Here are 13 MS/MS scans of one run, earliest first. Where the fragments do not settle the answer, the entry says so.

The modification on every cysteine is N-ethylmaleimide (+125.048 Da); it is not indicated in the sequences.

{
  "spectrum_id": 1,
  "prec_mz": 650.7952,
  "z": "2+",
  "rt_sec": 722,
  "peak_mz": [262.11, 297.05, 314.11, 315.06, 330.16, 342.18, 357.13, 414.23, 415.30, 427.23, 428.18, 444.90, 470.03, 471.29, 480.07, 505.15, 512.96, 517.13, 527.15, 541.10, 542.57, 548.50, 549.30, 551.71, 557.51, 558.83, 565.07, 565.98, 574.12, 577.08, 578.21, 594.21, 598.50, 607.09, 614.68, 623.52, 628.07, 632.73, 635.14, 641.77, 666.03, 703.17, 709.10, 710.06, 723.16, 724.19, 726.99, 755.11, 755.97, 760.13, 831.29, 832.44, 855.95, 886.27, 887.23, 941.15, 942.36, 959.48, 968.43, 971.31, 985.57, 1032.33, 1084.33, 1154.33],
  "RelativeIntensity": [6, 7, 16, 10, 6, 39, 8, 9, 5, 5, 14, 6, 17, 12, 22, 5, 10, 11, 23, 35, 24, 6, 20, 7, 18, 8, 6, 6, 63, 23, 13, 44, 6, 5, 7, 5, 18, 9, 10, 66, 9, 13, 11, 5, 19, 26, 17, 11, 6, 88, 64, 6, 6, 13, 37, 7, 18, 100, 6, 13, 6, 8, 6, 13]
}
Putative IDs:
* ICQAGEGPSADK (confidence 0.99)
Explained intensity: 56% | Organism: Mus musculus | Precursor neutral mass: 1299.576 Da | Order not shown by the fragments: P8-A10
Fragment annotation: 262.11 y2; 314.11 a2; 342.18 b2; 470.03 b3; 480.07 y10^2; 517.13 y5; 541.10 b4; 574.12 y6; 594.21 y11^2; 641.77 p-18^2; 703.17 y7; 709.10 b6-18; 760.13 y8; 831.29 y9; 832.44 y9 isotope; 942.36 y10-17; 959.48 y10; 1154.33 b11

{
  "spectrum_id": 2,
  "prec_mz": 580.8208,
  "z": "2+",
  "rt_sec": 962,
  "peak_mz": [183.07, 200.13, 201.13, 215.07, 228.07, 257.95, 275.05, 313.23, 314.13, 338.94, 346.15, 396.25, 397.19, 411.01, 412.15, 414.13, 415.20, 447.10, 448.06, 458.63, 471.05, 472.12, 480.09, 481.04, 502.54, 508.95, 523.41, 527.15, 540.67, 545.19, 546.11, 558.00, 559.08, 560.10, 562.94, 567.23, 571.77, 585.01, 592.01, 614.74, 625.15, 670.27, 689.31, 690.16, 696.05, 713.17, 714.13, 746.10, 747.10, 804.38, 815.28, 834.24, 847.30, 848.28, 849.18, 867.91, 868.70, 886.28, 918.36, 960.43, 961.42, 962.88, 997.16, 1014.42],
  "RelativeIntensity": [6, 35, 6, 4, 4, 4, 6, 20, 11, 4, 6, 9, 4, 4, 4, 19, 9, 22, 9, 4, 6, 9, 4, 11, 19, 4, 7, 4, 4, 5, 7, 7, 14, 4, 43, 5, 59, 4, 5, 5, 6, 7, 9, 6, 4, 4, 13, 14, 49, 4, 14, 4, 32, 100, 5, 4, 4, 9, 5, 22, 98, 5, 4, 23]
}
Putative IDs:
* AQITGLETAQK as its M+1 isotope (confidence 0.99)
Explained intensity: 29% | Precursor neutral mass: 1159.627 Da (M+1 peak) | Order not shown by the fragments: A1-Q2, L6-E7, Q10-K11
Fragment annotation: 183.07 b2-17; 200.13 b2; 257.95 y2-17; 275.05 y2; 313.23 b3; 346.15 y3; 396.25 b4-18; 414.13 b4; 447.10 y4; 471.05 b5; 481.04 y9^2; 559.08 y5-17; 560.10 y5-17 isotope; 567.23 b6-17; 689.31 y6; 713.17 b7; 746.10 y7; 847.30 y8; 960.43 y9

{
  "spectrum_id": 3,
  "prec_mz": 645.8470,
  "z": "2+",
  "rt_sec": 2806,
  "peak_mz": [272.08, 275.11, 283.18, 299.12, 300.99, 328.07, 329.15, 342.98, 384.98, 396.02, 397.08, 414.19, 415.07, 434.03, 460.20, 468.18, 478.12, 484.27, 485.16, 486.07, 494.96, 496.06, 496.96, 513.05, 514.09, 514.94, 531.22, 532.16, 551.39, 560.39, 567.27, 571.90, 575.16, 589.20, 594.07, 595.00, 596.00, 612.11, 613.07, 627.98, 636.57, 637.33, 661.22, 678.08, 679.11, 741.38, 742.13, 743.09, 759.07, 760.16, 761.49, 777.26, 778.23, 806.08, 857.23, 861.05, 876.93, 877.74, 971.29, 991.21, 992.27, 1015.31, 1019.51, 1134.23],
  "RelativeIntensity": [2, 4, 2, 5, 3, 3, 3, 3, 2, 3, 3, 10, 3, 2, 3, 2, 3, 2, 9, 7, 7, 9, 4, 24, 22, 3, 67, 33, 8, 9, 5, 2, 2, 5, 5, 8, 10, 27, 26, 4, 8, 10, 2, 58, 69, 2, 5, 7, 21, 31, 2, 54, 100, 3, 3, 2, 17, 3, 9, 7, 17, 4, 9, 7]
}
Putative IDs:
* LGQDVVFPGTTR as its M+1 isotope (confidence 0.99)
Explained intensity: 42% | Precursor neutral mass: 1289.679 Da (M+1 peak) | Order not shown by the fragments: L1-G2, G9-R12
Fragment annotation: 299.12 b3; 396.02 b4-18; 414.19 b4; 415.07 b4 isotope; 434.03 y4; 485.16 a5; 494.96 b5-18; 496.06 b5-17 or y9^2; 513.05 b5; 531.22 y5; 551.39 y10-18^2; 560.39 y10^2; 594.07 b6-18; 612.11 b6; 661.22 y6-17; 678.08 y6; 742.13 b7-17; 759.07 b7; 777.26 y7; 991.21 y9

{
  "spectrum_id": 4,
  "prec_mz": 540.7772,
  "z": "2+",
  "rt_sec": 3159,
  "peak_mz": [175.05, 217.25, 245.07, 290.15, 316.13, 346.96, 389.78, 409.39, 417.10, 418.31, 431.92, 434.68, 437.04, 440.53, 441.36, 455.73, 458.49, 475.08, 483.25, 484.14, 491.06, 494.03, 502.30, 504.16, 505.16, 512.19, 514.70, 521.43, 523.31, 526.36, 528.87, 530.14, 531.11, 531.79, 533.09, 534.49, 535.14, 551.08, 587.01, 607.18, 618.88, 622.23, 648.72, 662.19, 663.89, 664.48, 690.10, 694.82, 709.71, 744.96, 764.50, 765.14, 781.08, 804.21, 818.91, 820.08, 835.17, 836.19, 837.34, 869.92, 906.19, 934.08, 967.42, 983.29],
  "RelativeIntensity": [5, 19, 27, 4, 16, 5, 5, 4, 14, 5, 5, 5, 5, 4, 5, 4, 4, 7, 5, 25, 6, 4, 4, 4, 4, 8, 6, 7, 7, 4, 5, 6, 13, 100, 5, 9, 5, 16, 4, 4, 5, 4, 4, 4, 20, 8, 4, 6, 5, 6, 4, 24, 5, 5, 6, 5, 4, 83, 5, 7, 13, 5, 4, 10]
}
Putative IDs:
* PFATLNFDR (confidence 0.99)
Explained intensity: 56% | Precursor neutral mass: 1079.540 Da | Order not shown by the fragments: none
Fragment annotation: 175.05 y1; 245.07 b2; 290.15 y2; 316.13 b3; 417.10 b4; 437.04 y3; 512.19 b5-18; 530.14 b5; 531.79 p-18^2; 533.09 y4-18; 551.08 y4; 663.89 y5; 765.14 y6; 836.19 y7; 837.34 y7 isotope; 906.19 b8; 983.29 y8

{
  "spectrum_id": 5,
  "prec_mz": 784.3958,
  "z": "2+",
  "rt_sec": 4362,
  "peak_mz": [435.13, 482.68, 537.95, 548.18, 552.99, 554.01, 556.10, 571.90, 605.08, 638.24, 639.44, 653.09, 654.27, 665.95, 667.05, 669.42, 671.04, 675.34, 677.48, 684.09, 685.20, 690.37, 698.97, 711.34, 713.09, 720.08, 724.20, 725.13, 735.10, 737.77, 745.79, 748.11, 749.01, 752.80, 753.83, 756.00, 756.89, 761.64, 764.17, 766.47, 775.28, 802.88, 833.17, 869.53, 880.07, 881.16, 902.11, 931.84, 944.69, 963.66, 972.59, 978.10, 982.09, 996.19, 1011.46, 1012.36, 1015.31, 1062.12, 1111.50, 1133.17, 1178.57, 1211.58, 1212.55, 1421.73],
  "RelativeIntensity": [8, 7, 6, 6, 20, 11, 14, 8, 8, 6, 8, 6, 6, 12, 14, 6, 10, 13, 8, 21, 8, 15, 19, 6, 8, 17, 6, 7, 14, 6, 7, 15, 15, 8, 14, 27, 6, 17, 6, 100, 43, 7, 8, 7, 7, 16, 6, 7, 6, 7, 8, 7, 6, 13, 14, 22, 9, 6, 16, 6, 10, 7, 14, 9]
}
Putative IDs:
* AVGQTVMDVIYN(+0.98)EK (confidence 0.70)
* AVGQTVMDVIYNEK as its M+1 isotope (confidence 0.20)
Precursor neutral mass: 1566.777 Da
Fragment annotation for the leading candidate: 556.10 b6; 667.05 y5; 671.04 y11^2; 690.37 y12-18^2; 749.01 y13^2; 766.47 y6; 775.28 p-18^2; 881.16 y7; 1012.36 y8; 1111.50 y9; 1212.55 y10; 1421.73 b13

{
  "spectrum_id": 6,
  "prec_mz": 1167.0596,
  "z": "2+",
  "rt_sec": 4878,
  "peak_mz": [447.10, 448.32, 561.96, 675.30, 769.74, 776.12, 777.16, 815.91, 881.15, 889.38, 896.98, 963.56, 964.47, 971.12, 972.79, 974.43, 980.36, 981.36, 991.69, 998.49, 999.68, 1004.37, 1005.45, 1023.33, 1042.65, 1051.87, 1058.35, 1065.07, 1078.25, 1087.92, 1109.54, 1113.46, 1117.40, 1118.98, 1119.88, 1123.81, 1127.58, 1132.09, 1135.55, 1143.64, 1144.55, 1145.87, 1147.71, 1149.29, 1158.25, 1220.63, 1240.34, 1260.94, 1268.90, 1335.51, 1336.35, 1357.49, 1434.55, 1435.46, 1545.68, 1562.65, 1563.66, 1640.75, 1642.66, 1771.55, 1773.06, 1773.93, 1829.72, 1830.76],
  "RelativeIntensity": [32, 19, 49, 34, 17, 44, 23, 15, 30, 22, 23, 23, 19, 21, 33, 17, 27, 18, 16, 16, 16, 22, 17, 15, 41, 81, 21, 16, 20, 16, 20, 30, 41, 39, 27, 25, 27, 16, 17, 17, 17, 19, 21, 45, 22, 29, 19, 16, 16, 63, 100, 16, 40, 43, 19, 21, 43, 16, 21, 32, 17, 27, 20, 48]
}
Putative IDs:
* VMGTN(+0.98)GPIQVDTDDLTIDSQGR (confidence 0.75)
* VMGTNGPIQ(+0.98)VDTDDLTIDSQGR (confidence 0.10)
* something unlisted (confidence 0.15)
Precursor neutral mass: 2332.105 Da
Fragment annotation for the leading candidate: 447.10 y4; 561.96 y5; 675.30 y6; 776.12 y7; 777.16 y7 isotope; 889.38 y8; 972.79 y18^2; 980.36 b10-18; 998.49 b10; 1004.37 y9; 1005.45 y9 isotope; 1023.33 y19^2; 1051.87 y20^2; 1113.46 b11; 1117.40 y21^2; 1158.25 p-18^2; 1220.63 y11; 1335.51 y12; 1434.55 y13; 1435.46 y13 isotope; 1545.68 y14-17; 1562.65 y14; 1640.75 b16-18; 1771.55 b17; 1829.72 y17

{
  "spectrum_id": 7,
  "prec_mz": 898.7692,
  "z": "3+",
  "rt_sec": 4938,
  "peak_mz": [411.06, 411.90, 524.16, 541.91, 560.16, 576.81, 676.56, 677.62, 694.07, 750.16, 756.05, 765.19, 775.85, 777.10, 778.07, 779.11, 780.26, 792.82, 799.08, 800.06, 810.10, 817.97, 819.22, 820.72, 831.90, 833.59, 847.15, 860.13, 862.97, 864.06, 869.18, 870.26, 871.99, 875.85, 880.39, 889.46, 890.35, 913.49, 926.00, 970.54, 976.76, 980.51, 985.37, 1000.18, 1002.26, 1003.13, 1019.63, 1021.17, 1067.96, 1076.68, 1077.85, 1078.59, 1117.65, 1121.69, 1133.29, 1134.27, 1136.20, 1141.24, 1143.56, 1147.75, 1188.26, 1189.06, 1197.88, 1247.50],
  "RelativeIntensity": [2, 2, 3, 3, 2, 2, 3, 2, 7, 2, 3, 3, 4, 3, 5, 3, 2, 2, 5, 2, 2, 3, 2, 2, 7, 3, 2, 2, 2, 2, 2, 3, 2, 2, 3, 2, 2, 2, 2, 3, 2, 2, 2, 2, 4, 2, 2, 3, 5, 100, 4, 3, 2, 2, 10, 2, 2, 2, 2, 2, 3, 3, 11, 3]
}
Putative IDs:
* EAVEIPIEMHTHYTSGVGSMTYLK as its M+1 isotope (confidence 0.99)
Explained intensity: 51% | Precursor neutral mass: 2693.286 Da (M+1 peak) | Order not shown by the fragments: E1-V3, P6-H12, T14-V17, G18-K24
Fragment annotation: 541.91 b5; 694.07 b12^2; 775.85 b13^2; 799.08 y7; 800.06 y7 isotope; 1076.68 y19^2; 1133.29 y20^2; 1197.88 y21^2

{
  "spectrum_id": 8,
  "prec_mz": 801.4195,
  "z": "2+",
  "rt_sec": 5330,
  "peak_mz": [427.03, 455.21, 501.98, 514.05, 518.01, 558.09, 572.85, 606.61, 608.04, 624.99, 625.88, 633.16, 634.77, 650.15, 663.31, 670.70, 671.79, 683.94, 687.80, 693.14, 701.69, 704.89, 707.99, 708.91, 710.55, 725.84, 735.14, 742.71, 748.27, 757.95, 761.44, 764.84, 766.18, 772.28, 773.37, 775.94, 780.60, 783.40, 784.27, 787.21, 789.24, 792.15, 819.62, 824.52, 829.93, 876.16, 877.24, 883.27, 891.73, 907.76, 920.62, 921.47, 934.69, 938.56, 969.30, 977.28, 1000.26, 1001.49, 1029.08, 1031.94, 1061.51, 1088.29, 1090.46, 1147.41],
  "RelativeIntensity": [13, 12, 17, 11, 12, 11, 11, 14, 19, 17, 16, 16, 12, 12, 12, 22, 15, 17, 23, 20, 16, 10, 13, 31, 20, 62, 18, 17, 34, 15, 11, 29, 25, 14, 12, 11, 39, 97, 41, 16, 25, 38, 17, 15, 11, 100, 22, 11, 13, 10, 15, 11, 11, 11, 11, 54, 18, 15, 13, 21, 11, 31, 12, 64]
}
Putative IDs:
* GVNALGLTGADMN(+0.98)VIR (confidence 0.50)
* GVNAIGLTGADMN(+0.98)VIR (confidence 0.50)
Precursor neutral mass: 1600.824 Da
Fragment annotation for the leading candidate: 427.03 a5; 455.21 b5; 501.98 y4; 633.16 y5; 748.27 y6; 766.18 b9-17; 783.40 b9; 784.27 b9 isotope; 792.15 p-18^2; 876.16 y8; 877.24 y8 isotope; 969.30 b11; 977.28 y9; 1090.46 y10; 1147.41 y11

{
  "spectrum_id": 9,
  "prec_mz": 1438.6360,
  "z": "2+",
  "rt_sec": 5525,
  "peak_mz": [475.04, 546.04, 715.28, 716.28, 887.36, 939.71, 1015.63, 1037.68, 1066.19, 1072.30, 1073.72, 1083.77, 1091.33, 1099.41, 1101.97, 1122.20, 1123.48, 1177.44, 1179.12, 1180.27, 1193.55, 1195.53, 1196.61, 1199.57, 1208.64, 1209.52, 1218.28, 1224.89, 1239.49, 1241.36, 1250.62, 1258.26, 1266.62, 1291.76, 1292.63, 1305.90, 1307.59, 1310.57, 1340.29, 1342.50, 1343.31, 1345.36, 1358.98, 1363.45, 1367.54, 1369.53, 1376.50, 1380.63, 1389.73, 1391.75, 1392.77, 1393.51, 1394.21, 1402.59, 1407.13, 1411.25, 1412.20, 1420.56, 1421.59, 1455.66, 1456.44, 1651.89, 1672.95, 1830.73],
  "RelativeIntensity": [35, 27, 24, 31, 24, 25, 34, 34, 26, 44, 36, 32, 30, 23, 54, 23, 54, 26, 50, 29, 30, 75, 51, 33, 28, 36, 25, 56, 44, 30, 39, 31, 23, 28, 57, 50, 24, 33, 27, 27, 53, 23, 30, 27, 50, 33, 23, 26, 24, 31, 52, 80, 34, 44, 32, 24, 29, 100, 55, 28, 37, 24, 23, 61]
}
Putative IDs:
* VFENSGVPSENMELFEQNYDAAAGEK as its M+1 isotope (confidence 0.40)
* VFENSGVPSENMELFEQN(+0.98)YDAAAGEK (confidence 0.25)
* VFENSGVPSEN(+0.98)MELFEQNYDAAAGEK (confidence 0.15)
* something unlisted (confidence 0.20)
Precursor neutral mass: 2875.257 Da (M+1 peak)
Fragment annotation for the leading candidate: 475.04 y5; 546.04 y6; 715.28 b7-18; 716.28 b7-17; 1066.19 y10; 1072.30 y19^2; 1177.44 y11-18; 1193.55 y22^2; 1195.53 y11; 1196.61 y11 isotope; 1250.62 y23^2; 1291.76 b12; 1342.50 y12; 1402.59 b13-18; 1420.56 b13; 1421.59 b13 isotope; 1455.66 y13

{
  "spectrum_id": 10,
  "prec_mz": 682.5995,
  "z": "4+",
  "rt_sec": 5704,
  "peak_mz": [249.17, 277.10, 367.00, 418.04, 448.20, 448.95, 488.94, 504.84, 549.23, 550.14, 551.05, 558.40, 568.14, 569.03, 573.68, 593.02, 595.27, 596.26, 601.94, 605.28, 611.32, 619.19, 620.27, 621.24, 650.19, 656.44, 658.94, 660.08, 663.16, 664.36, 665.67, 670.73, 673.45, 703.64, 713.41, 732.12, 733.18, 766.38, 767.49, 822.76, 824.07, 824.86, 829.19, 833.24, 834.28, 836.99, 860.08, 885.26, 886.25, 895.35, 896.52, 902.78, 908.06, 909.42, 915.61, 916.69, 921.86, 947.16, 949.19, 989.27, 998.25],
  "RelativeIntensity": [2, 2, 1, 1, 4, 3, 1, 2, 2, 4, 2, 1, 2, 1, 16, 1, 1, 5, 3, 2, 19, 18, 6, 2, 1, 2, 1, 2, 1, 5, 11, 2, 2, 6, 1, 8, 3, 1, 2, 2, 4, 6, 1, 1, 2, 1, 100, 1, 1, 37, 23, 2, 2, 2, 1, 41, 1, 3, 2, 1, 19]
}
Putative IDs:
* TGAAFSTGHIPHGCANAIYLPYVIK as its M+1 isotope (confidence 0.90)
Explained intensity: 72% | Precursor neutral mass: 2726.369 Da (M+1 peak) | Order not shown by the fragments: T1-A17, P21-K25
Fragment annotation: 504.84 y8^2; 573.68 b17^3; 611.32 b18^3; 619.19 y5; 620.27 y5 isotope; 665.67 b19^3; 860.08 b17^2; 895.35 y7; 896.52 y7 isotope; 916.69 b18^2; 998.25 b19^2

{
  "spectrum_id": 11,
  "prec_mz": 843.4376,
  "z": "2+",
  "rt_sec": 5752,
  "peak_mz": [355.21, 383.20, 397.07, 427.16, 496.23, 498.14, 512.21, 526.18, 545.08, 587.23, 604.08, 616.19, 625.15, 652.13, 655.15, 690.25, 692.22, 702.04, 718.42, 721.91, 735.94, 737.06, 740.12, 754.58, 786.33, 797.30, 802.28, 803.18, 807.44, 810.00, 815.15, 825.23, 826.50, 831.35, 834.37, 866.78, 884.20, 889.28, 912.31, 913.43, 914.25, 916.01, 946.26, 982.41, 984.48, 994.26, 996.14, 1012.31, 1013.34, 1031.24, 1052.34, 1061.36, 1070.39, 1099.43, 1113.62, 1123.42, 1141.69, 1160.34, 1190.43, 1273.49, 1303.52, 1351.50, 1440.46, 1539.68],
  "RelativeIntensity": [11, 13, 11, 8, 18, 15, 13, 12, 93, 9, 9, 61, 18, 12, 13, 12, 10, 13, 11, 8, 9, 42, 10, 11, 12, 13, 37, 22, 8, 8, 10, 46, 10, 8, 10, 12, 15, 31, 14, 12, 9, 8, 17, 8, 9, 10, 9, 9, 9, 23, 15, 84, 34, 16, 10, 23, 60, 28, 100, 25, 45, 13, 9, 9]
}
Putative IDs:
* IVGLIEN(+0.98)GSWAPMAAR (confidence 0.99)
Explained intensity: 56% | Precursor neutral mass: 1684.861 Da | Order not shown by the fragments: I1-V2, G3-L4, P12-A14, A15-R16
Fragment annotation: 355.21 a4; 383.20 b4; 496.23 b5; 545.08 y5; 616.19 y6; 625.15 b6; 652.13 y12^2; 737.06 y14^2; 797.30 b8; 802.28 y7; 803.18 y7 isotope; 834.37 p-18^2; 889.28 y8; 946.26 y9; 1052.34 b10-18; 1061.36 y10; 1070.39 b10; 1123.42 b11-18; 1190.43 y11; 1303.52 y12; 1351.50 b13-18; 1440.46 b14

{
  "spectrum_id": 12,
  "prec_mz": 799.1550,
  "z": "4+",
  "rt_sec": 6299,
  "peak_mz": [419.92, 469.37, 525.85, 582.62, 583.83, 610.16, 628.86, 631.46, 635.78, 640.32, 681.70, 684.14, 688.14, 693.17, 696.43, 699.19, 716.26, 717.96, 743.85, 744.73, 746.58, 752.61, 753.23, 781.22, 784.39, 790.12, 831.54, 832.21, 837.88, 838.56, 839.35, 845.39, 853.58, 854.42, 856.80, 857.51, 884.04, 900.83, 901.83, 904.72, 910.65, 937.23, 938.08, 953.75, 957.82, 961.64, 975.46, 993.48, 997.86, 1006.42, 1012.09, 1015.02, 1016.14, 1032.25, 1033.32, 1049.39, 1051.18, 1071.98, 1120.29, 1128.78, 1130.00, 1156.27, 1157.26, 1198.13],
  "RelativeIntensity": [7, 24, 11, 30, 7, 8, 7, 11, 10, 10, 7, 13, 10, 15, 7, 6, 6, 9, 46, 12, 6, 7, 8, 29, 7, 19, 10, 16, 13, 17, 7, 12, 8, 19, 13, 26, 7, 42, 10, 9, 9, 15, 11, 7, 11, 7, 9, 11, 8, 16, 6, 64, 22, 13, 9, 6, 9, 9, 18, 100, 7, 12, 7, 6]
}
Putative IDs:
* HDIIMNNVNIDLSNITDDAQRPSALDIGK as its M+1 isotope (confidence 0.90)
Explained intensity: 43% | Precursor neutral mass: 3192.591 Da (M+1 peak) | Order not shown by the fragments: H1-M5, N14-I15, D17-K29
Fragment annotation: 419.92 b7^2; 469.37 b8^2; 582.62 b10^2; 610.16 b5; 640.32 b11^2; 743.85 y14^2; 838.56 b7; 857.51 y16^2; 900.83 y17^2; 904.72 b16^2; 957.82 y18^2; 1015.02 y19^2; 1071.98 y20^2; 1128.78 y21^2

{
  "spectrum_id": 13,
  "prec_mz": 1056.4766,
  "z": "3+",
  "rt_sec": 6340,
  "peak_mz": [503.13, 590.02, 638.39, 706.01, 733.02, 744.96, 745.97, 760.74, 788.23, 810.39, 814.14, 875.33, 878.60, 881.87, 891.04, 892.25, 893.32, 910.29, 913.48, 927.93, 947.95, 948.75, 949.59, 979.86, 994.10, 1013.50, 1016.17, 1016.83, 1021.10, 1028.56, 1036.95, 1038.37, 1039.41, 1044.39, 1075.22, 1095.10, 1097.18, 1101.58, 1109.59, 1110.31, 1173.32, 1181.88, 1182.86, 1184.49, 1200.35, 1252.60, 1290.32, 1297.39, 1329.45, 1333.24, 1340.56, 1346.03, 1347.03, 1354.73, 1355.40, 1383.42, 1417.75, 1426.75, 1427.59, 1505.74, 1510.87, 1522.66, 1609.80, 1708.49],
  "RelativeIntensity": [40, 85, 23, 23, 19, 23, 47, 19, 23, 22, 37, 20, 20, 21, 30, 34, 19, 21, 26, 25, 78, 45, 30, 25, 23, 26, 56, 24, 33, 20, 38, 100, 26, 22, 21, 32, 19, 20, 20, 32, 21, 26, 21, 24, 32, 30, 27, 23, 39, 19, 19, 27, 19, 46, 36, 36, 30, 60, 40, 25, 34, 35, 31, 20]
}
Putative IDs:
* TVEFFNHTPTMAMLSYSNFGSDTEGSPAK as its M+1 isotope (confidence 0.85)
* something unlisted (confidence 0.15)
Explained intensity: 21% | Precursor neutral mass: 3166.408 Da (M+1 peak) | Order not shown by the fragments: T1-N18, D22-T23, P27-A28
Fragment annotation: 810.39 y23^3 or b14^2; 891.04 y9; 947.95 y10; 1095.10 y11; 1110.31 b19^2; 1181.88 b21^2; 1290.32 b23^2; 1354.73 b24^2; 1383.42 b25^2; 1426.75 b26^2; 1510.87 b28^2

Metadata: Digestion: trypsin. Mass spectrometer Orbitrap Fusion Lumos, fragmentation CID. Fragment tolerance: 0.5 m/z.